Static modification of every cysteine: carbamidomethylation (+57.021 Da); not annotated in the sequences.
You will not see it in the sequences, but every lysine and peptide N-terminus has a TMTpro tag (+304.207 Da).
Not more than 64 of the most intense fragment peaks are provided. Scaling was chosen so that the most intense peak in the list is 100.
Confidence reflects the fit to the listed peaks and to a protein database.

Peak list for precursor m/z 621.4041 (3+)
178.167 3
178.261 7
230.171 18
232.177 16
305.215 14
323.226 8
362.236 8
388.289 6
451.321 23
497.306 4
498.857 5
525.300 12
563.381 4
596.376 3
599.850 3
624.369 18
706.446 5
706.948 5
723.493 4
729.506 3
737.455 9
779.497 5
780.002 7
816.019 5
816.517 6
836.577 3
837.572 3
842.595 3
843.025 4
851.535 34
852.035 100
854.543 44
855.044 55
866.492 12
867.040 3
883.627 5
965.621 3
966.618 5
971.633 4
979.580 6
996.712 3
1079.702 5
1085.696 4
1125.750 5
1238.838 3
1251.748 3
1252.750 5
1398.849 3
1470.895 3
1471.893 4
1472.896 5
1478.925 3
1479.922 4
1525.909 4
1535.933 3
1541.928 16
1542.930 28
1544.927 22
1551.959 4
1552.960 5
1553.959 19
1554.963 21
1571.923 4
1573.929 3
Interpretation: GYVIELKK (confidence 0.99)
Mods: only the fixed ones; Theoretical neutral mass: 1861.1859 Da; Explained intensity: 22%; Cleavages seen: 7 of 7; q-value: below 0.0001; From protein: Titin (Ttn, A2ASS6)
Fragment matches: 451.321 y1+ | 624.369 b3+ | 305.215 tag ion | 525.300 b2+ | 866.492 b5+ | 737.455 b4+ | 362.236 b1+ | 979.580 b6+ | 1125.750 y4+ | 883.627 y2+ | 706.948 b7++ 13C | 498.857 y3++ | 706.446 b7++ | 563.381 y4++ | 497.306 a2+ | 596.376 a3+ | 996.712 y3+ | 1238.838 y5+

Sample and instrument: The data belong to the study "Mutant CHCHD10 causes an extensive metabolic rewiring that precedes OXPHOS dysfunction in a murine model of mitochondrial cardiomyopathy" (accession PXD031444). The sample material stems from Mus musculus. The peptides result from digestion with trypsin. MS instrument: Orbitrap Fusion Lumos | fragmentation: HCD.